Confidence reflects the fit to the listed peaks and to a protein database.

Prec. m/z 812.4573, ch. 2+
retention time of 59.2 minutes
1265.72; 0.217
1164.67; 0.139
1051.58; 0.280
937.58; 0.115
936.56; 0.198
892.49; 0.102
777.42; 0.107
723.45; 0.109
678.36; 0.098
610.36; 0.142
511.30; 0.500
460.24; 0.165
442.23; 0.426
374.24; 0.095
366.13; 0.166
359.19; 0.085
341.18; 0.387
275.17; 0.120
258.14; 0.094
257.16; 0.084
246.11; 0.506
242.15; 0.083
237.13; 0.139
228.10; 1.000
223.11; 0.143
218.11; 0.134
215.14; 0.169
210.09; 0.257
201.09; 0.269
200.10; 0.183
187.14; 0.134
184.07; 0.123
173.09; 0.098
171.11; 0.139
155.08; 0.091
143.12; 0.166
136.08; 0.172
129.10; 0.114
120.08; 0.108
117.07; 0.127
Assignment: (cam)-STITLDGGVLVHVQK
Probability correct: 75%
Observed mass: 1622.900 Da
Marked peaks:
- a1, 117.07
- y1-H2O, 129.10
- int(TI-CO), 187.14
- int(TI), 215.14
- a2, 218.11
- b2-H2O, 228.10
- int(VH), 237.13
- b2, 246.11
- y2-H2O, 257.16
- y2-NH3, 258.14
- y2, 275.17
- b3-H2O, 341.18
- b3, 359.19
- y3, 374.24
- b4-H2O, 442.23
- b4, 460.24
- y4, 511.30
- y5, 610.36
- y6, 723.45
- y9, 936.56
- y10, 1051.58
- y11, 1164.67
- y12, 1265.72

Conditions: Sample source (organism): Homo sapiens. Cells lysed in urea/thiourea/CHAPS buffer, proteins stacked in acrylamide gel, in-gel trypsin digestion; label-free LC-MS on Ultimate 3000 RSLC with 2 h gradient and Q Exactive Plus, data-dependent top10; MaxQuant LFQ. Recorded for this sample: strain: RT-112; material: cultured cells; genotype: HDAC5 overexpression (lentiviral); health: urothelial carcinoma; medium: DMEM GlutaMAX with 10% fetal calf serum. The sample was digested using trypsin. Peptide fragmentation: HCD.